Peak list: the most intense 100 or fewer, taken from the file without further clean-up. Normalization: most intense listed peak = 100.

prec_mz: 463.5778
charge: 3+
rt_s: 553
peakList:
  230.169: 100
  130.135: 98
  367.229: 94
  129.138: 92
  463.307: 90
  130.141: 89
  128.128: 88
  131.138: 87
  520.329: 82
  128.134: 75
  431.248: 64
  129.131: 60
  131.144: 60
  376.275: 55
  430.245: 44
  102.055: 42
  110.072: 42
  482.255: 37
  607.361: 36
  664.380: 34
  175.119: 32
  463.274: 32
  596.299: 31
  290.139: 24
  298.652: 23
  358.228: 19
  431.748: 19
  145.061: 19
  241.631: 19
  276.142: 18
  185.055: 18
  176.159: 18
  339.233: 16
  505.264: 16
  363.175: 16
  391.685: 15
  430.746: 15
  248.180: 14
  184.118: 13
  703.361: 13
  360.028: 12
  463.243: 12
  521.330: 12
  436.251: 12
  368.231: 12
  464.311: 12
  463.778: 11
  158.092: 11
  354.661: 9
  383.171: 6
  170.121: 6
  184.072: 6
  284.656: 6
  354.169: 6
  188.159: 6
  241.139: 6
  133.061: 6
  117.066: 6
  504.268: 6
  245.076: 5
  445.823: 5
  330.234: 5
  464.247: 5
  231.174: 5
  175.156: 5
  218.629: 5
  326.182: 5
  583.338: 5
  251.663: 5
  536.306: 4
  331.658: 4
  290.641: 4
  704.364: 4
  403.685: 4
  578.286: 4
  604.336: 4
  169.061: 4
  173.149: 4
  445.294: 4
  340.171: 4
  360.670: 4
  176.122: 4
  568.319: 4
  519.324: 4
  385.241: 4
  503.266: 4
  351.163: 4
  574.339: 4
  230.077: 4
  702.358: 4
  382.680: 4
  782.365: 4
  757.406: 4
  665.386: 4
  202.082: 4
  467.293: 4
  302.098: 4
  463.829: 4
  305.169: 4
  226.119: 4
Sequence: [+229.1629]-HDNEGSGSK[+229.1629]
Match confidence: very high
Alternatives: n/a
Modified residues: a TMT 6/10/11-plex tag on the N-terminus and a TMT 6/10/11-plex tag on K9
Elemental formula: C51[13C]8H95N15[15N]2O21
Mass error: +1.3 ppm
Cleavages seen: 7 of 8
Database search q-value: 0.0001
Protein match: X-ray repair cross-complementing protein 6 (XRCC6, P12956)
Residues: 545-553
Measured neutral mass: 1387.712 Da
Residues whose order the peaks leave open: G7-S8
Ion assignments: E immonium 102.055, H immonium 110.072, int(GS-CO) 117.066, reporter 128.128, reporter 128.134, reporter 129.131, reporter 129.138, reporter 130.135, reporter 130.141, reporter 131.138, reporter 131.144, int(GS) 145.061, int(GSG-H2O) 184.072, b1++ 184.118, int(GSG) 202.082, int(DN) 230.077, whole tag 230.169, whole tag isotope 231.174, b2++ 241.631, y3-H2O++ 251.663, b3-NH3++ 290.139, b3-NH3++ isotope 290.641, b3++ 298.652, a1+ 339.233, b4-H2O++ 354.169, b4-NH3++ 354.661, b4++ 363.175, b1+ 367.229, b1+ isotope 368.231, y1+ 376.275, b5-H2O++ 382.680, b5-NH3++ 383.171, b5++ 391.685, y2-H2O+ 445.294, b2+ 482.255, y3+ 520.329, y3+ isotope 521.330, b3-H2O+ 578.286, b3+ 596.299, y4+ 607.361, y5+ 664.380, y5+ isotope 665.386, b5+ 782.365

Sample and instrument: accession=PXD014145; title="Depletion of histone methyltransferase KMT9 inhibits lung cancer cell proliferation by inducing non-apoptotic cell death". Sample origin: Homo sapiens. Cells lysed in RapiGest/HEPES, reduced (DTT), alkylated (iodoacetamide), two-step trypsin digestion, iST desalting, TMT-10plex labelling, high-pH reversed-phase fractionation; nanoLC C18 on Q Exactive Plus, DDA top-10. Sample conditions: strain: A549; material: cells; time: 3 days after transfection; medium: DMEM with 10% fetal calf serum; mixed conditions: siControl and siKMT9alpha knock-down, 4 replicates each. Digestion enzyme: trypsin. The peptide ions were fragmented by HCD.